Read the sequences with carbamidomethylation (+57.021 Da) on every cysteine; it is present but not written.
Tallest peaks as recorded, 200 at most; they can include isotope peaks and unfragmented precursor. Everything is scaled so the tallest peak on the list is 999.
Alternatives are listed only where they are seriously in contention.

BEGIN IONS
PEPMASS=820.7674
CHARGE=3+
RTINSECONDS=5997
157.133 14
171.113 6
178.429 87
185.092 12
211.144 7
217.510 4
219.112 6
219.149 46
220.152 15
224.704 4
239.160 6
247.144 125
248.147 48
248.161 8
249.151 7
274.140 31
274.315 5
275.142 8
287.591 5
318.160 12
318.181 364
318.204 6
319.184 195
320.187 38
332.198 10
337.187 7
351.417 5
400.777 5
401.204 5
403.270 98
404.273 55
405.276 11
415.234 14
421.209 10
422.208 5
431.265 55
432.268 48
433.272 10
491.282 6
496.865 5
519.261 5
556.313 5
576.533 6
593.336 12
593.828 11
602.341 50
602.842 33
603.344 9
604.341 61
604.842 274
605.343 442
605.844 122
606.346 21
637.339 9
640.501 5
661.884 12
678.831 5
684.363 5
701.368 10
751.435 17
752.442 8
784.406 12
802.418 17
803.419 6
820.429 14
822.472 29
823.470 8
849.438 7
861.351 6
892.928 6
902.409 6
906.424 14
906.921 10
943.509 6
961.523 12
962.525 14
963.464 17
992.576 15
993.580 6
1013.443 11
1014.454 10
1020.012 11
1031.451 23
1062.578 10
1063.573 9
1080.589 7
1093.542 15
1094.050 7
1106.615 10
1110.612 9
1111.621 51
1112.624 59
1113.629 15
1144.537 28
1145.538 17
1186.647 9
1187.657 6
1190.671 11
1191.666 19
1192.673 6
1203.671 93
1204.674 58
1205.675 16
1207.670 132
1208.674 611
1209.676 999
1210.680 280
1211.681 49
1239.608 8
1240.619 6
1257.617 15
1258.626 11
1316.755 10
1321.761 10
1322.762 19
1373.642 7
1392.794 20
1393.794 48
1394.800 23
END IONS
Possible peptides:
1. GIETGSEDLEILPNGLAFISSGLK | 90%
Formula: C109H178N26O38; Monoisotopic mass: 2459.2795 Da; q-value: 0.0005; Neutral mass: 2459.280 Da
Fragment assignments: 1203.671 (y12); 1204.674 (y12 isotope); 602.341 (y12++); 602.842 (y12++ isotope); 822.472 (y8); 1144.537 (b11); 1031.451 (b10); 751.435 (y7); 1145.538 (b11 isotope); 1205.675 (y12 2nd isotope); 992.576 (y10); 1257.617 (b12); 593.336 (y12-H2O++); 1258.626 (b12 isotope); 593.828 (y12-NH3++); 1013.443 (b10-H2O); 1106.615 (y11); 1014.454 (b10-H2O isotope); 1316.755 (y13); 603.344 (y12++ 2nd isotope); 1186.647 (y12-NH3); 1239.608 (b12-H2O); 752.442 (y7 isotope); 823.470 (y8 isotope); 491.282 (y5); 993.580 (y10 isotope); 1187.657 (y12-NH3 isotope); 1240.619 (b12-H2O isotope); 902.409 (b9); 171.113 (b2); 401.204 (b4)

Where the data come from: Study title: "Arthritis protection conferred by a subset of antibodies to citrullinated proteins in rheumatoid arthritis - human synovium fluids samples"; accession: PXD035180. The sample under study is from Homo sapiens. Conditions of this sample: material: synovial fluid, immunoprecipitated; clinical group: rheumatoid arthritis. enzyme=trypsin. The instrument in this experiment was Orbitrap Fusion Lumos; ions were fragmented by HCD.